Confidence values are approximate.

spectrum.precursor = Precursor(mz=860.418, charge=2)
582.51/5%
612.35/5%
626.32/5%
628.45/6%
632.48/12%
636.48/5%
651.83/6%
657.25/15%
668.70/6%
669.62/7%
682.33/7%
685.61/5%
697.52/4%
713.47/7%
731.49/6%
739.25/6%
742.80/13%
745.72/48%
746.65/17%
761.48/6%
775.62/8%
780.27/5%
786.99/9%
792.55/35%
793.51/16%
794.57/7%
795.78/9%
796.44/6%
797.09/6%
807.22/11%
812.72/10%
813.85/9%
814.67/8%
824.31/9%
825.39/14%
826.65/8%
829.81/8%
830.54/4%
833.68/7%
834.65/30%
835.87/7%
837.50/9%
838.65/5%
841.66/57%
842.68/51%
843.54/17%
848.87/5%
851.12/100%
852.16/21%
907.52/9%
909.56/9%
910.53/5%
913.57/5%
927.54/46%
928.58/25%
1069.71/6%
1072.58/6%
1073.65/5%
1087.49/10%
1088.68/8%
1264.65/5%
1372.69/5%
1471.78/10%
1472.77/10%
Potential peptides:
  ELLANRDDC[+57.0215]PSTVTK picked at isotope +1 (probable, 90%)
Taxon: Mus musculus; Measured neutral mass: 1718.821 Da (M+1 peak); Residues whose order the peaks leave open: L2-R6, P10-T12, T14-K15
Peak identities: {"y6": 632.48, "y7": 792.55, "y8": 907.52, "y14++": 795.78, "b6": 697.52, "b8": 927.54, "b9": 1087.49, "b12": 1372.69, "b13": 1471.78, "b8-H2O": 909.56, "a6": 669.62, "precursor-H2O++": 851.12, "y7 M+1": 793.51, "b8 M+1": 928.58, "b9 M+1": 1088.68, "b13 M+1": 1472.77}

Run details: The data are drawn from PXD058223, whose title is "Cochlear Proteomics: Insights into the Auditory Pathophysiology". This one is from Mus musculus. Sample conditions: strain: BALB/c; material: cochlea. Digestion protease: trypsin. Acquisition details: instrument LTQ Orbitrap Velos, fragmentation CID. Fragment masses are of low resolution, good to about 0.5 m/z.